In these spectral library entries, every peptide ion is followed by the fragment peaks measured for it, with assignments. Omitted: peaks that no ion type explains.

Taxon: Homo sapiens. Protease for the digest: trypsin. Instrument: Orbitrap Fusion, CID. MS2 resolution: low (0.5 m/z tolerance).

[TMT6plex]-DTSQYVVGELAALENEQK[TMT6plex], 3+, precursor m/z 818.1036
(376.31,278) = y1;
(377.29,39) = y1 M+1;
(486.37,35) = y2-H2O;
(504.31,230) = y2;
(604.96,198) = b9 2+;
(615.38,54) = y3-H2O;
(633.39,106) = y3;
(661.52,380) = b10 2+;
(697.03,855) = b11 2+;
(729.44,36) = y4-H2O;
(730.45,77) = y4-NH3;
(732.58,1000) = b12 2+;
(747.43,307) = y4;
(748.44,74) = y4 M+1;
(756.46,33) = y12-H2O 2+;
(789.13,533) = b13 2+;
(806.68,249) = y13-NH3 2+;
(824.40,61) = b5;
(853.61,136) = b14 2+;
(858.52,86) = y5-H2O;
(859.46,148) = y5-NH3;
(860.43,56) = y5-NH3 M+1;
(876.47,296) = y5;
(877.48,121) = y5 M+1;
(923.49,108) = b6;
(924.48,40) = b6 M+1;
(966.00,35) = b16-H2O 2+;
(971.48,32) = y6-H2O;
(972.57,72) = y6-NH3;
(975.23,421) = b16 2+;
(989.57,132) = y6;
(990.51,46) = y6 M+1;
(1022.54,150) = b7;
(1023.64,59) = b7 M+1;
(1039.25,78) = b17 2+;
(1043.61,61) = y7-NH3;
(1060.63,100) = y7;
(1208.60,75) = b9;
(1321.71,55) = b10;
(1322.78,37) = b10 M+1;
(1392.72,39) = b11;
(1393.76,42) = b11 M+1;
(1463.90,46) = b12;
(1576.83,35) = b13
P(correct): 0.99